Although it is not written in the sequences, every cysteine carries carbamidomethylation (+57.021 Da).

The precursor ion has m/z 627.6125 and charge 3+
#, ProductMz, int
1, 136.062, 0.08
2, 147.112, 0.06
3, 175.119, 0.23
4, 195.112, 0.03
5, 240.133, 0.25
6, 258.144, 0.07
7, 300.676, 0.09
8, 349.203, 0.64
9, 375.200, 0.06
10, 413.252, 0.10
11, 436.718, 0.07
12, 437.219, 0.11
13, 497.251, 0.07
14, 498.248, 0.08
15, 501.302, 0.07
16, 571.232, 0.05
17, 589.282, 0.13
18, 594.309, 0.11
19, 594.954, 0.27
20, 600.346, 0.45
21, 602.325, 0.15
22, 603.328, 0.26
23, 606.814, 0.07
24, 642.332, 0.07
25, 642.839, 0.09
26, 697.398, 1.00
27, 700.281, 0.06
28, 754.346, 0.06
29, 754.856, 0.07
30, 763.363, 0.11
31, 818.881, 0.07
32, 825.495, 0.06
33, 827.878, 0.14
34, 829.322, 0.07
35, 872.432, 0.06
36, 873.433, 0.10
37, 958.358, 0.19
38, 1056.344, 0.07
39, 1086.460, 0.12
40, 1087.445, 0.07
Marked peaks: 175.12 -> y1 +R, 375.20 -> y3 +AE, 600.35 -> y5 +PK, 300.68 -> y5 2+, 697.40 -> y6 +P, 349.20 -> y6 2+, 825.50 -> y7 +K, 413.25 -> y7 2+, 606.81 -> y10 2+ +EEE, 258.14 -> b2 +KE, 1056.34 -> b8, 763.36 -> y13-H3PO4 2+, 827.88 -> y14-H3PO4 2+, 240.13 -> b2-H2O, 571.23 -> b5-H3PO4, 700.28 -> b6-H3PO4, 829.32 -> b7-H3PO4, 958.36 -> b8-H3PO4, 1086.46 -> b9-H3PO4, 594.95 -> precursor-H3PO4 3+, 195.11 -> internal PP
Matches:
- KEES(+79.97)DEEEKPPKAER (high, 99%)
Calculated mass: 1879.8201 Da
Precursor mass error: -2.3 ppm
Backbone bonds with an ion: 7 of 14
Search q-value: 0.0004
Precursor neutral mass: 1879.816 Da
Residues the ladder does not order: K1-E2, E3-D5, P11-K12, A13-E14

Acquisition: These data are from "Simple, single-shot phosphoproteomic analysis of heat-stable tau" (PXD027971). The study covers Macaca mulatta and Rattus norvegicus. Digest: trypsin. The peptides were measured on Q Exactive.